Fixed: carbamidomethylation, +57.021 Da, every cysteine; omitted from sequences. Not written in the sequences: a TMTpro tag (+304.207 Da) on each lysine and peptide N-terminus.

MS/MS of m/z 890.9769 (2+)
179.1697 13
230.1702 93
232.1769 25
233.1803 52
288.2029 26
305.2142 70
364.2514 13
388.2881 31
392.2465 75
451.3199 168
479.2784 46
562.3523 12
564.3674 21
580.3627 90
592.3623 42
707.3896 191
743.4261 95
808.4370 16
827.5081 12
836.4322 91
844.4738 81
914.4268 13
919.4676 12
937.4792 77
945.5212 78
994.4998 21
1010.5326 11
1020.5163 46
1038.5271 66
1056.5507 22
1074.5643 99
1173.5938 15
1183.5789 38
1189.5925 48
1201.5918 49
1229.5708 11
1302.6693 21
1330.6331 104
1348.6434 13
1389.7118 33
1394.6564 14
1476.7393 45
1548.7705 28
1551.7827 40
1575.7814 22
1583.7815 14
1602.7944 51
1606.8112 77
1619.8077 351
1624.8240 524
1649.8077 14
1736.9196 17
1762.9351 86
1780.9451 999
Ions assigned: 451.3199 is y1 +K, 580.3627 is y2 +E, 743.4261 is y3 +Y, 844.4738 is y4 +T, 945.5212 is y5 +T, 1074.5643 is y6 +E, 1189.5925 is y7 +D, 1302.6693 is y8 +L, 1389.7118 is y9 +S, 392.2465 is b1 +S, 479.2784 is b2 +S, 592.3623 is b3 +L, 707.3896 is b4 +D, 836.4322 is b5 +E, 937.4792 is b6 +T, 1038.5271 is b7 +T, 1201.5918 is b8 +Y, 1330.6331 is b9 +E, 562.3523 is y2-H2O, 1056.5507 is y6-H2O, 919.4676 is b6-H2O, 1020.5163 is b7-H2O, 1183.5789 is b8-H2O, 364.2514 is a1, 564.3674 is a3, 808.4370 is a5, 1010.5326 is a7, 1173.5938 is a8, 1780.9451 is precursor, 305.2142 is tag ion
Peptide candidates:
  SSLDETTYEK (confidence 99%)
Modified residues: only the fixed ones
Calculated monoisotopic mass: 1779.9388 Da
Cleavages seen: 9 of 9
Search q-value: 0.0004
Taxon: Python bivittatus
Precursor neutral mass: 1779.939 Da
Order taken from the database: none

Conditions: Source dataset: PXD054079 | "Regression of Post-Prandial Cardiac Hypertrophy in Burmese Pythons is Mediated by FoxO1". The biological source of the sample is Python bivittatus. Experimental condition: material: heart ventricle tissue; mixed: pooled feeding timepoints (TMT multiplex). Protease for the digest: trypsin. Spectra were acquired on Q Exactive HF-X. Multiply charged fragments may be listed at their singly charged m/z, since the data were charge-deconvoluted.